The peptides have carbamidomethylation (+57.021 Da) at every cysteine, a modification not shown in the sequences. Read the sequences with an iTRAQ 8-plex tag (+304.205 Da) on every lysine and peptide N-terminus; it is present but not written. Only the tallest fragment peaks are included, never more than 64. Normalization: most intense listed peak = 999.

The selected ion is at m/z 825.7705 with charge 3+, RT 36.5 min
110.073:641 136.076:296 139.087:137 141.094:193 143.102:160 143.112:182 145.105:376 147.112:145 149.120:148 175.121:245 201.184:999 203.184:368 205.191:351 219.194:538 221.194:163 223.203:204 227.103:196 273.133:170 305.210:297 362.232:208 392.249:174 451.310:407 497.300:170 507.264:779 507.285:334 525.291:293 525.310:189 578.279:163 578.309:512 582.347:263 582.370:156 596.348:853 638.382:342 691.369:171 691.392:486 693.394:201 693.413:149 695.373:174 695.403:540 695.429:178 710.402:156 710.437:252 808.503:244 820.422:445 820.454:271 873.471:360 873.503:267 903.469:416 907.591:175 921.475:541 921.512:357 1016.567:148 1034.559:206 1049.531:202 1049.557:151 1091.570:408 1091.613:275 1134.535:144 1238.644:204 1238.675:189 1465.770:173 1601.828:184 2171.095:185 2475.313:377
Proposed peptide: SDALETLGFLNHYQMK
Confidence: 99%
Modifications: only the fixed ones
Elemental formula: C97[13C]14H175N27[15N]2O32S
Theoretical neutral mass: 2474.3089 Da
Precursor mass error: -7.8 ppm
Bond coverage: 14 of 15
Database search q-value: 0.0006
Source protein: RRM domain-containing protein (HNRNPL, A0ABI8AAC1)
Residues: 589-604
Protein's organism: Felis catus
Residues the ladder does not order: L10-N11
Assignments: y1 = 451.310, y2 = 582.370, y3 = 710.402, y4 = 873.471, b1 = 392.249, b2 = 507.264, b3 = 578.309, b4 = 691.392, b5 = 820.422, b6 = 921.475, b7 = 1034.559, b8 = 1091.570, b9 = 1238.644, b11 = 1465.770, y3-NH3 = 693.394, b6-H2O = 903.469, b7-H2O = 1016.567, imm(H) = 110.073, imm(Y) = 136.076, whole tag = 305.210

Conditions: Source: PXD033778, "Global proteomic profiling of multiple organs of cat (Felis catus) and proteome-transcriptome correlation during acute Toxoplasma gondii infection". Derived from Felis catus. Protein digestion was performed with trypsin. Which instrument? TripleTOF 5600.